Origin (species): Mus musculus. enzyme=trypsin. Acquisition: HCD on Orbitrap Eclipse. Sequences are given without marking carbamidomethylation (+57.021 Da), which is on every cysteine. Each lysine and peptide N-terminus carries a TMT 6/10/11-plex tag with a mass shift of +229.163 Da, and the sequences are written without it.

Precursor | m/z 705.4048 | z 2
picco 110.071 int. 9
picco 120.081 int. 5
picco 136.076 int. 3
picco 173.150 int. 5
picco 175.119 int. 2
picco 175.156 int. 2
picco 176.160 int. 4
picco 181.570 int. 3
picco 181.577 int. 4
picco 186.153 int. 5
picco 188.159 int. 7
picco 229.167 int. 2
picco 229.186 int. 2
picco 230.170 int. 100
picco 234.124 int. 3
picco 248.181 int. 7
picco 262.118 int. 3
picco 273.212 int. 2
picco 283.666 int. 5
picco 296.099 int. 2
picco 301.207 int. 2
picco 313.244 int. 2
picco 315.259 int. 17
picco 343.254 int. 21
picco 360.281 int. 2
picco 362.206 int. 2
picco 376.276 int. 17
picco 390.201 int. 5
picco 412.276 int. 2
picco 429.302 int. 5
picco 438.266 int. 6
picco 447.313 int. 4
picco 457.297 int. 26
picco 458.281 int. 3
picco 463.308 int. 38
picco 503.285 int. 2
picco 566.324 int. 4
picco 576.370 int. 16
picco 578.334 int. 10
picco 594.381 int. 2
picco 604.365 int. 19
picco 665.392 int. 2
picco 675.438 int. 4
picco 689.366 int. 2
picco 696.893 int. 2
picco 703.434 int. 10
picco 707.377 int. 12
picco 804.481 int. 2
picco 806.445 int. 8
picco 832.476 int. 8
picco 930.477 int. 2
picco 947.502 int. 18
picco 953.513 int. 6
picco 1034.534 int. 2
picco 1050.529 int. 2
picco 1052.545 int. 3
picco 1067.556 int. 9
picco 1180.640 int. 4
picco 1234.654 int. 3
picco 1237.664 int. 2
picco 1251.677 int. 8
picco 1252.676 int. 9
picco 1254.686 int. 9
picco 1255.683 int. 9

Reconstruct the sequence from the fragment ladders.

The precursor m/z of 705.4048 at charge 2+ translates to a neutral mass of 1408.795 Da.

y ladder, read from the C-terminal end, beginning with water plus a proton (19.018):
y1 376.276: +357.258 = K(+229.16)
y2 463.308: +87.032 = S
y3 578.334: +115.026 = D
y4 707.377: +129.043 = E
y5 806.445: +99.068 = V
y6 953.513: +147.068 = F
y7 1067.556: +114.043 = N
From the final y ion to the whole peptide (MH+): 342.25 = L/I with the terminal +229.16

b ladder, starting at 1.007 for a proton, read from the N-terminus:
b1 343.254: +342.247 = L/I with the terminal +229.16
b2 457.297: +114.043 = N
b3 604.365: +147.068 = F
b4 703.434: +99.069 = V
b5 832.476: +129.042 = E
b6 947.502: +115.026 = D
b7 1034.534: +87.032 = S
Going from the last b ion to the whole peptide (MH+ minus water): 357.26 = K(+229.16)

The matched peptide reads LNFVEDSK and has a calculated mass of 1408.797 Da. The steps do not tell L from I, so the letters chosen there are not shown by the ladders.

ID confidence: high, 99%
Ions assigned: 230.170 is intact tag, 463.308 is y2, 457.297 is b2, 343.254 is b1, 604.365 is b3, 947.502 is b6, 315.259 is a1, 376.276 is y1, 576.370 is a3, 707.377 is y4, 703.434 is b4, 578.334 is y3, 1067.556 is y7, 806.445 is y5, 832.476 is b5, 953.513 is y6, 120.081 is imm. F, 429.302 is a2, 675.438 is a4, 234.124 is internal-NF-CO, 262.118 is internal-NF, 1034.534 is b7, 696.893 is precursor-NH3 2+, 804.481 is a5, 689.366 is y4-H2O, 1050.529 is y7-NH3, 930.477 is b6-NH3